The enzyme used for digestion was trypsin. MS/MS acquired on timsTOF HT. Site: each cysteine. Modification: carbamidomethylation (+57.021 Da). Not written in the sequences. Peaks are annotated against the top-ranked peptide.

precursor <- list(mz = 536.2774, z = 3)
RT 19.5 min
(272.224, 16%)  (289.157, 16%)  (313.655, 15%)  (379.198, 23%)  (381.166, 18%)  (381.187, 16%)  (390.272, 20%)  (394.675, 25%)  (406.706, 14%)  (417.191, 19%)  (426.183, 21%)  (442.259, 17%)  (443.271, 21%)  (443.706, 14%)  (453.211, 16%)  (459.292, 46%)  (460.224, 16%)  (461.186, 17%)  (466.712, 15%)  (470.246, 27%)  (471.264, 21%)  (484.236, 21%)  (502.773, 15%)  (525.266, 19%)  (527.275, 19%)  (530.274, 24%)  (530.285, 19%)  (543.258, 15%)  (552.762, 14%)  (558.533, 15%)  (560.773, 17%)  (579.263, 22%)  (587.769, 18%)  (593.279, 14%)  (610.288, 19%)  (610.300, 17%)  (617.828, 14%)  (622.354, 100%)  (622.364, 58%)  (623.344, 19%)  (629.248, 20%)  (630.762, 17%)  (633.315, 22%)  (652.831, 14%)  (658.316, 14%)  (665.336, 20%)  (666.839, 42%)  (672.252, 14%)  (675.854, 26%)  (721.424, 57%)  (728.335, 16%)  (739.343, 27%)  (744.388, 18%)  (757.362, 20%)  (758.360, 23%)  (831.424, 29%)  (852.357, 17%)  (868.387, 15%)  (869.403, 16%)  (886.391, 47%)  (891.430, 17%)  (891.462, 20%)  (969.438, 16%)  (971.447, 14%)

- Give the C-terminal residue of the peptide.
  Lysine (K)

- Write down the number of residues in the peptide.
  Residue count: 13.

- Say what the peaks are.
  y4 at 459.292, y5 +Y at 622.354, y6 +V at 721.424, y10++ at 617.828, b6 at 757.362, b7 +E at 886.391, b7++ at 443.706, b10++ +VYA at 610.288, b11++ +I at 666.839, y4-NH3 at 442.259, b6-H2O at 739.343, b7-H2O at 868.387, b8-H2O++ at 484.236, b11-NH3++ at 658.316, p-H2O+++ at 530.274

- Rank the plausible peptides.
  #1 EKDRNNEVYAIQK	0.99

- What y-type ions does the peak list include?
  y4, y5, y6 and y10.

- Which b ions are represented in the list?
  b6, b7, b10 and b11.